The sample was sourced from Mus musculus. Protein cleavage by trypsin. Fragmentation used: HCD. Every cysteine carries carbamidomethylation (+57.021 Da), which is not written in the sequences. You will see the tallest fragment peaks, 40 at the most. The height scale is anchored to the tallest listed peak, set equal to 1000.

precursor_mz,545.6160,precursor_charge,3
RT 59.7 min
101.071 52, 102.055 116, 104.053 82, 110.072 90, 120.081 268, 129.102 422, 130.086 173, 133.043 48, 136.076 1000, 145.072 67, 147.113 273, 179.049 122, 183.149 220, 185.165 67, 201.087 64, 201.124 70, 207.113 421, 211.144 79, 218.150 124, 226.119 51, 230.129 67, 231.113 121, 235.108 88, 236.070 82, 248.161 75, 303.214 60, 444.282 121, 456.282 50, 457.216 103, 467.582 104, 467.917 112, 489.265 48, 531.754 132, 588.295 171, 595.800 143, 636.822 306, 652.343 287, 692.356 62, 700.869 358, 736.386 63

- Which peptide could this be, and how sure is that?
  YAPLARLEECERK (0.99)

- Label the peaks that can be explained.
  imm. E at 102.055, y1-H2O at 129.102, y1-NH3 at 130.086, imm. C(cam) at 133.043, imm. Y at 136.076, y1 at 147.113, internal PL-CO at 183.149, a2 at 207.113, internal PL at 211.144, b2 at 235.108, y2 at 303.214, y11 3+ at 467.582, y11 3+ 13C at 467.917, y9 2+ at 595.800, y10 2+ at 652.343, y11-NH3 2+ at 692.356, y11 2+ at 700.869, y12 2+ at 736.386